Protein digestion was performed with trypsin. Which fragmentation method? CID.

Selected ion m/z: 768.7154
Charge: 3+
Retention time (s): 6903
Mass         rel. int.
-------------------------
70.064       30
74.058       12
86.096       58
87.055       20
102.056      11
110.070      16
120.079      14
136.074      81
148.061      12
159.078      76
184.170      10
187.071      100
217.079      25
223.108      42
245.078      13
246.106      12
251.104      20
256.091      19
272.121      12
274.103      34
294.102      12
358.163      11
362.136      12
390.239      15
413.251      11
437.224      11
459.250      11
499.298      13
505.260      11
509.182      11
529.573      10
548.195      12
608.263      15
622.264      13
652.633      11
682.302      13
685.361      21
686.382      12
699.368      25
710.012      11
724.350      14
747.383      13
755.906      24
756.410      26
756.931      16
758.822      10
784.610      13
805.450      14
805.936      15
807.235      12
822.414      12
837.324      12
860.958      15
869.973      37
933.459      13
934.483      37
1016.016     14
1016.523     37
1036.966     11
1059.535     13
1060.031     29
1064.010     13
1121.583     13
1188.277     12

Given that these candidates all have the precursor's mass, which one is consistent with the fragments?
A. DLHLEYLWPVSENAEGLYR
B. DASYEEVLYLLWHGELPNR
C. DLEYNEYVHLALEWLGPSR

Pick B, DASYEEVLYLLWHGELPNR.

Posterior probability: 99%
Labelled peaks: 70.06 = immonium P | 86.10 = immonium L/I | 87.06 = immonium N | 102.06 = immonium E | 110.07 = immonium H | 136.07 = immonium Y | 159.08 = a2 | 187.07 = b2 | 223.11 = int. SY-CO | 246.11 = a3 | 251.10 = int. SY | 256.09 = b3-H2O | 274.10 = b3 | 390.24 = int. LYL | 413.25 = int. LLW | 499.30 = y4 | 548.20 = b5-H2O | 685.36 = y6 | 699.37 = y11(2+) | 755.91 = y12(2+) | 756.41 = y12(2+) iso1 | 805.45 = y13(2+) | 822.41 = y7 | 860.96 = y14-H2O(2+) | 869.97 = y14(2+) | 934.48 = y15(2+) | 1016.02 = y16(2+) | 1059.54 = y17(2+) | 1060.03 = y17(2+) iso1 | 1121.58 = y9